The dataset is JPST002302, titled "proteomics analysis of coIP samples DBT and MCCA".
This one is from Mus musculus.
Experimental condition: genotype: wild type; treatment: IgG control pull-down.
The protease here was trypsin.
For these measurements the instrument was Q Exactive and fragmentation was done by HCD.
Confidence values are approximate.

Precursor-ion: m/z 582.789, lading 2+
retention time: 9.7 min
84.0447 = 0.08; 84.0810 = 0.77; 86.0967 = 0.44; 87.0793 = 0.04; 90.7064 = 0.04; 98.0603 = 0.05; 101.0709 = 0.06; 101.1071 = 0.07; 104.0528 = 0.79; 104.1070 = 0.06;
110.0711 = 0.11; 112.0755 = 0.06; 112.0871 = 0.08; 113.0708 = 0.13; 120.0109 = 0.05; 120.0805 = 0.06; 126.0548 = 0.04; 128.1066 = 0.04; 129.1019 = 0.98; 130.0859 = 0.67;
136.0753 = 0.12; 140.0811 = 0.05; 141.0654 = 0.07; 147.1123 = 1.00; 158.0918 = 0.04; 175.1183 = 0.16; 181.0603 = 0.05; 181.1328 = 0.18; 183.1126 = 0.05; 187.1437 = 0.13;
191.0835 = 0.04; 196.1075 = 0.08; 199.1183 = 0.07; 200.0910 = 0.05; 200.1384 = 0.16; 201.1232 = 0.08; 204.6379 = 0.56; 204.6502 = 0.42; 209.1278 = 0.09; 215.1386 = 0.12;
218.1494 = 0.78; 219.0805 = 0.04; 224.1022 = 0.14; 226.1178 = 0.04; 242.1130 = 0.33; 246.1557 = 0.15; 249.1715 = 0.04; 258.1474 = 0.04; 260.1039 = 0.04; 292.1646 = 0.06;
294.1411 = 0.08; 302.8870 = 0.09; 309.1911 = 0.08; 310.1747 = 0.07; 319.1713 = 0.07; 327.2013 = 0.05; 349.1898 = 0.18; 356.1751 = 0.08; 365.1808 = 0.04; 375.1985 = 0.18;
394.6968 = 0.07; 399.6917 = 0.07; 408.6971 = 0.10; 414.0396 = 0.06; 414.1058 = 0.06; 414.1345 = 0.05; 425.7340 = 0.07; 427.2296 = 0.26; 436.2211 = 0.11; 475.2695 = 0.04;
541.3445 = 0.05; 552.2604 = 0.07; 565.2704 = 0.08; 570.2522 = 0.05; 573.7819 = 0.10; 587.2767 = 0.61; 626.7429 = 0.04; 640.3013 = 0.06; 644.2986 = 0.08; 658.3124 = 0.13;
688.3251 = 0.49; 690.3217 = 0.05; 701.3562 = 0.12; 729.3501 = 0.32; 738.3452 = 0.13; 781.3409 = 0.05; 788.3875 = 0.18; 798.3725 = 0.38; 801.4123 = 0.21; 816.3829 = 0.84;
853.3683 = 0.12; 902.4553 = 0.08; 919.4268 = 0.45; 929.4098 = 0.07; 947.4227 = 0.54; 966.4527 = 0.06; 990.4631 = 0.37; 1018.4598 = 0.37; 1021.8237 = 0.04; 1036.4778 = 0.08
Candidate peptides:
1. (ac)-RLDSGSASMAK: 0.85
Modified residues: acetylation on the N-terminus
Chemical formula: C46H81N15O18S
Calculated mass: 1163.5605 Da
Intensity explained: 62%
Backbone bonds with an ion: 8 of 10
Protein's organism: Mus musculus
Peak assignments: 147.1123 y1 | 129.1019 y1-H2O | 816.3829 b8 | 104.0528 imm. M | 218.1494 y2 | 84.0810 imm. K-NH3 | 130.0859 y1-NH3 | 947.4227 b9 | 919.4268 a9 | 86.0967 imm. L/I | 798.3725 b8-H2O | 1018.4598 b10 | 990.4631 a10 | 729.3501 b7 | 427.2296 b3 | 788.3875 a8 | 349.1898 y3 | 200.1384 y2-H2O | 738.3452 y8 | 658.3124 b6 | 853.3683 y9 | 701.3562 a7 | 436.2211 y4 | 408.6971 b8^2 | 573.7819 prec-H2O^2 | 201.1232 y2-NH3 | 356.1751 b7-H2O^2 | 112.0871 imm. R-NH3 | 101.1071 imm. K | 199.1183 b1 | 399.6917 b8-H2O^2 | 929.4098 b9-H2O | 640.3013 b6-H2O | 966.4527 y10 | 219.0805 internal SM | 191.0835 internal SM-CO | 365.1808 b7^2